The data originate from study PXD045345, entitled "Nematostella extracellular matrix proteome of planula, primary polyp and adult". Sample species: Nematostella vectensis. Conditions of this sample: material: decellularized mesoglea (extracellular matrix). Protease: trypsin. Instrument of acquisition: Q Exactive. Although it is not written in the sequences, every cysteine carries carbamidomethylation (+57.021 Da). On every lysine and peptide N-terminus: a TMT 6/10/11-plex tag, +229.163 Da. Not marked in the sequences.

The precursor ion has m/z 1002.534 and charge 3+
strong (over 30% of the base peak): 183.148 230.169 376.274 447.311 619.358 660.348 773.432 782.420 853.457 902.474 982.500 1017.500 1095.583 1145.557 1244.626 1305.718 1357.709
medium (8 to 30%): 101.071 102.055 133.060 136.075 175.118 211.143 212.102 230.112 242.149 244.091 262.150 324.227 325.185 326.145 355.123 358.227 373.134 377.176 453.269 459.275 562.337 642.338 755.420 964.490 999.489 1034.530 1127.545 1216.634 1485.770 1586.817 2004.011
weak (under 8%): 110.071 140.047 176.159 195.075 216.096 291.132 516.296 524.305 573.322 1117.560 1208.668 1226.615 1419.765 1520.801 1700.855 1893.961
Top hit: QTGGSLEDQVIQTNPILEAYGN[Deamidated]AK [confident]
Chemical formula: C125[13C]8H215N31[15N]2O45
Marked peaks: immonium Q 101.071; immonium E 102.055; immonium Y 136.075; internal PI-CO 183.148; internal PI 211.143; internal NP 212.102; internal TN 216.096; internal QT 230.112; tag ion 230.169; internal IQ 242.149; internal DQ 244.091; internal PIL 324.227; internal NPI 325.185; internal EDQ-H2O 355.123; b1 358.227; internal EDQ 373.134; y1 376.274; y2 447.311; internal PILE 453.269; b2 459.275; b3 516.296; internal PILEA 524.305; y3 562.337; b4 573.322; y4 619.358; b5-H2O 642.338; b5 660.348; b6-H2O 755.420; b6 773.432; y5 782.420; y6 853.457; b7 902.474; y7-H2O 964.490; y7 982.500; b8-H2O 999.489; b8 1017.500; y8 1095.583; a9 1117.560; b9-H2O 1127.545; b9 1145.557; y9 1208.668; a10 1216.634; b10-H2O 1226.615; b10 1244.626; y10 1305.718; b11 1357.709; y11 1419.765; b12 1485.770; y12 1520.801; b13 1586.817; b14 1700.855; b16-NH3 1893.961